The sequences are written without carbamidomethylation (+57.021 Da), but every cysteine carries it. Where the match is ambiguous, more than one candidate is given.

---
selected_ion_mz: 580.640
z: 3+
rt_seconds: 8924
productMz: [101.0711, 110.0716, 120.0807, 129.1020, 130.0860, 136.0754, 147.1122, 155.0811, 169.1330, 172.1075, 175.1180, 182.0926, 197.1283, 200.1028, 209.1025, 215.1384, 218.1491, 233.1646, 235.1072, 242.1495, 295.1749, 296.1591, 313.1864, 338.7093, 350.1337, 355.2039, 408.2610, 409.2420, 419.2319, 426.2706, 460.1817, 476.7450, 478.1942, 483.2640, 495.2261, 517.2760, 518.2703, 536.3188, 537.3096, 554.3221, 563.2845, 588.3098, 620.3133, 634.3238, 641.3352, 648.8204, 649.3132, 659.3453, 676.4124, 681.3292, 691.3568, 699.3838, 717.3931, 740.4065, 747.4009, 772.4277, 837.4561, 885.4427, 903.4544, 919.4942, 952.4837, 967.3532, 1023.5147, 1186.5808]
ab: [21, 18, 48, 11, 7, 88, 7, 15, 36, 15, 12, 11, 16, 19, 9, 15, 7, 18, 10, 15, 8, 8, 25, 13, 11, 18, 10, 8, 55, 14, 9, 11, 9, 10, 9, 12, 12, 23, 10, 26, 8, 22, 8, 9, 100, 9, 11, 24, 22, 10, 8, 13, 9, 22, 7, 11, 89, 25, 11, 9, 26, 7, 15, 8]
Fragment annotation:
101.0711,a1
110.0716,imm(H)
129.1020,y1-H2O
130.0860,y1-NH3
136.0754,imm(Y)
147.1122,y1
169.1330,int. PV-CO
172.1075,a2
182.0926,b2-H2O
197.1283,int. PV
200.1028,b2
209.1025,int. HA
218.1491,y2
235.1072,int. YA
242.1495,int. LQ
295.1749,b3-H2O
296.1591,b3-NH3
313.1864,b3
350.1337,int. YAD
355.2039,y3
408.2610,b4-H2O
409.2420,b4-NH3
419.2319,y8++
426.2706,b4
476.7450,y9++
478.1942,int. QYAD
483.2640,y4
536.3188,b5-H2O
620.3133,int. PVSAQH
641.3352,y6
648.8204,y12-H2O++
649.3132,y12-NH3++
699.3838,b6-H2O
717.3931,b6
740.4065,y7
837.4561,y8
885.4427,b8-H2O
903.4544,b8
952.4837,y9
1023.5147,y10
1186.5808,y11
Proposed peptides:
* QALLQYADPVSAQHAK [99%]
Molecular formula: C77H122N22O24 | Matched intensity: 71% | Cleavages seen: 13 of 15 | Source protein: Polypyrimidine tract-binding protein 1 (PTBP1, P26599) | Species: Homo sapiens

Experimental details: Sampled organism(s): Homo sapiens. Fragmentation technique: HCD.